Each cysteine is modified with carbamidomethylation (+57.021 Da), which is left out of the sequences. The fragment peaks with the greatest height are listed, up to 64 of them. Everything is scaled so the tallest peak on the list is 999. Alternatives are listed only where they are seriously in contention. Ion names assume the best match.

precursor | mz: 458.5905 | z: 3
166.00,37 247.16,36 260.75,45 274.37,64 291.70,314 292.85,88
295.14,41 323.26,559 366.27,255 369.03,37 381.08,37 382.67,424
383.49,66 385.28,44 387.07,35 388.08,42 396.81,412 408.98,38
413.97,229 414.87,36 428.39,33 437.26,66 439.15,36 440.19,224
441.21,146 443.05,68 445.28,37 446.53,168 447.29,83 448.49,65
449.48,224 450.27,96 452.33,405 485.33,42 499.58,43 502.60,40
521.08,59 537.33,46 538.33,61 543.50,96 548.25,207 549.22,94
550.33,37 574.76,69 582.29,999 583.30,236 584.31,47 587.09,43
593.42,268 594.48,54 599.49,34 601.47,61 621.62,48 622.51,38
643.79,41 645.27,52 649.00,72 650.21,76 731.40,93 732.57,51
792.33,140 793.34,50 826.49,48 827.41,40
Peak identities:
mz,ion
291.70,y5++
323.26,b6++
385.28,b4
396.81,b7++
413.97,y7++
445.28,b8++
485.33,y4
548.25,b5
549.22,b5 M+1
582.29,y5
583.30,y5 M+1
645.27,b6
792.33,b7
793.34,b7 M+1
826.49,y7
Best match: KGQAYPFPIQPK 95%
PTMs: none; Molecular formula: C66H100N16O16; Cleavages seen: 5 of 11; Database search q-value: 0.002; Protein: Laccase (KP509_34G019700, A0A8T2QJC7); Species: Ceratopteris richardii; Precursor neutral mass: 1372.750 Da

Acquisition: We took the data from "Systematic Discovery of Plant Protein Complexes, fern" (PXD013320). Sample origin: Ceratopteris richardii. Conditions of this sample: run type: fraction series; material: frond extract; extract: native extract, size exclusion chromatography. enzyme=trypsin. The data come from Orbitrap Fusion. Fragment tolerance: 0.5 m/z.